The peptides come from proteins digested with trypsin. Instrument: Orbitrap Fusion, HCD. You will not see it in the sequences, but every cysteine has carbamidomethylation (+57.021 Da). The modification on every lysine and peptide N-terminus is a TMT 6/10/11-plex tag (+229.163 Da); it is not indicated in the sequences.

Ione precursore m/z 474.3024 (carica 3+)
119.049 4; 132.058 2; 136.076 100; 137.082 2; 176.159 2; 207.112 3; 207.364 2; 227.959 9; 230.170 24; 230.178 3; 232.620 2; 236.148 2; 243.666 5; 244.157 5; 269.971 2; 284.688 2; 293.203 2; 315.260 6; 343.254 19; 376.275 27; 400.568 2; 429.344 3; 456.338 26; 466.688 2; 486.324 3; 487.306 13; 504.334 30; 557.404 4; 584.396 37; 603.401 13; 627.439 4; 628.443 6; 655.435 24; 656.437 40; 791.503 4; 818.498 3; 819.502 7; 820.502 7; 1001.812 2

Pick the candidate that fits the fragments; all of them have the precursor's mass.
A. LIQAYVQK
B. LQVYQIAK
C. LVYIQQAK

A
Matching b and y ions: 8 for A, 2 for B and 2 for C.

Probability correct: 99%
Matched peaks: y1 at 376.28, y2 at 504.33, y3 at 603.40, b1 at 343.25, b2 at 456.34, b3 at 584.40, b4 at 655.44, b5 at 818.50, y2-H2O at 486.32, y2-NH3 at 487.31, y2-NH3^2+ at 244.16, a1 at 315.26, a4 at 627.44, imm(Y) at 136.08, tag ion at 230.17